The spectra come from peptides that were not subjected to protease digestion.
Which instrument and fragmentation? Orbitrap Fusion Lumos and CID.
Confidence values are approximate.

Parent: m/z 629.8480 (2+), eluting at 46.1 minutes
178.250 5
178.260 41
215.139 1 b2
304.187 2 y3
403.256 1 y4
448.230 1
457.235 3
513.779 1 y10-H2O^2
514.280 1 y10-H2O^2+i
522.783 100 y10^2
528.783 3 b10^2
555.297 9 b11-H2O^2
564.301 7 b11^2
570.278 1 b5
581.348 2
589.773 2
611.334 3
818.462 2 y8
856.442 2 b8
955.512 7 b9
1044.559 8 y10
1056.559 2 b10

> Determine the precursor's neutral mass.
(m/z − 1.00728) × 2 = 1257.681 Da.

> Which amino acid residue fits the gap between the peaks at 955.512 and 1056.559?
Taking the difference yields 101.047, in agreement with threonine (T), residue mass 101.048.

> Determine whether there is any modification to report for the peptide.
No.

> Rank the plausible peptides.
LTPEEKSAVTAL
Chance of being right: 99%
Runners-up: none

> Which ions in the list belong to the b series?
b2, b5, b8, b9, b10 and b11.